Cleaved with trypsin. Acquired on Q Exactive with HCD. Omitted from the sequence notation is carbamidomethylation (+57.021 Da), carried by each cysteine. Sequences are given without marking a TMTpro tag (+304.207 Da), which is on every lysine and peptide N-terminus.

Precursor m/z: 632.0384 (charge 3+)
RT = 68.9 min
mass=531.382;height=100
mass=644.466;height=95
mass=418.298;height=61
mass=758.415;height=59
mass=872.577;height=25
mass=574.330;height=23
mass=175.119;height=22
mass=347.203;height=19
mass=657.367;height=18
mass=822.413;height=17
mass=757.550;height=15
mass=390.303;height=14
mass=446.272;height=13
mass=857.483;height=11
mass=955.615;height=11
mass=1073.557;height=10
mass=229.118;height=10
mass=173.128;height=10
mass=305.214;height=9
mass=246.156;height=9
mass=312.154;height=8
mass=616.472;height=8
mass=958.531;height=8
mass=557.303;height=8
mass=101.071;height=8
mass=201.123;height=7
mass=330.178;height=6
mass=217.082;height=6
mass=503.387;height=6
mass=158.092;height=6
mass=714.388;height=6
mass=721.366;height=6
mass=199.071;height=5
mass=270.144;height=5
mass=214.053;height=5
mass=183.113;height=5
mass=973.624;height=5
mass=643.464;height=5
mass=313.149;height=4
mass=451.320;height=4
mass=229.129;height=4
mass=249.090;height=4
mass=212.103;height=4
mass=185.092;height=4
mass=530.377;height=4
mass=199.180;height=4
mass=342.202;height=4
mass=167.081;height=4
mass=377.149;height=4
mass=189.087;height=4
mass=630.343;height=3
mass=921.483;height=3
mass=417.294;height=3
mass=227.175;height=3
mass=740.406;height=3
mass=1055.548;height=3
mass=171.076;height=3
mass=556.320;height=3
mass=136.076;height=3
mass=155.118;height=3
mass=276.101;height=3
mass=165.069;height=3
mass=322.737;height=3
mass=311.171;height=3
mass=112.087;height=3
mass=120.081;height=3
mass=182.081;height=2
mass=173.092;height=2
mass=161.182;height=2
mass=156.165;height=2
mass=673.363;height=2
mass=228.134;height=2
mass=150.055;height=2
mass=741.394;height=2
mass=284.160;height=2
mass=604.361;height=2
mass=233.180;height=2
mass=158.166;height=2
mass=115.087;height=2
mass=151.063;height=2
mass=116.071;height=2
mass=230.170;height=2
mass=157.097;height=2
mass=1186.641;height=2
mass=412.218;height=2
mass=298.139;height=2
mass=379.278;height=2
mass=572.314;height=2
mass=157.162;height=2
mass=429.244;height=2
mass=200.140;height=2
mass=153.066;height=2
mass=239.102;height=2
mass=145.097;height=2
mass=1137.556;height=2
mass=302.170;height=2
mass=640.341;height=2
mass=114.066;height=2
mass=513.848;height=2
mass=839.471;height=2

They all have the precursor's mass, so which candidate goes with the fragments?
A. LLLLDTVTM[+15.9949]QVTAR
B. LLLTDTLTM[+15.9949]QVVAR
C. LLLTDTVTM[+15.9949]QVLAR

Choose A, LLLLDTVTM[+15.9949]QVTAR.

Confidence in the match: firm
Ions assigned:
m/z 175.119: y1 +R
m/z 246.156: y2 +A
m/z 347.203: y3 +T
m/z 446.272: y4 +V
m/z 574.330: y5 +Q
m/z 721.366: y6 +M[+15.9949]
m/z 822.413: y7 +T
m/z 921.483: y8 +V
m/z 1137.556: y10 +DT
m/z 418.298: b1 +L
m/z 531.382: b2 +L
m/z 644.466: b3 +L
m/z 757.550: b4 +L
m/z 872.577: b5 +D
m/z 973.624: b6 +T
m/z 158.092: y1-NH3
m/z 229.129: y2-NH3
m/z 330.178: y3-NH3
m/z 429.244: y4-NH3
m/z 556.320: y5-H2O
m/z 557.303: y5-NH3
m/z 657.367: y6-CH4SO
m/z 758.415: y7-CH4SO
m/z 857.483: y8-CH4SO
m/z 958.531: y9-CH4SO
m/z 1073.557: y10-CH4SO
m/z 1186.641: y11-CH4SO
m/z 673.363: y12-H2O++
m/z 955.615: b6-H2O
m/z 390.303: a1
m/z 503.387: a2
m/z 616.472: a3
m/z 145.097: internal TA-CO
m/z 173.092: internal TA
m/z 173.128: internal TV-CO
m/z 183.113: internal TV-H2O
m/z 189.087: internal DT-CO
m/z 199.071: internal DT-H2O
m/z 199.180: internal LL-CO
m/z 200.140: internal QV-CO
m/z 201.123: internal TV
m/z 217.082: internal DT
m/z 227.175: internal LL
m/z 228.134: internal QV
m/z 229.118: internal LD
m/z 249.090: internal TM[+15.9949]
m/z 276.101: internal M[+15.9949]Q
m/z 284.160: internal TVT-H2O
m/z 302.170: internal TVT
m/z 342.202: internal LLD
m/z 377.149: internal TM[+15.9949]Q
m/z 101.071: imm(Q)
m/z 112.087: imm(R-NH3)
m/z 305.214: cleaved tag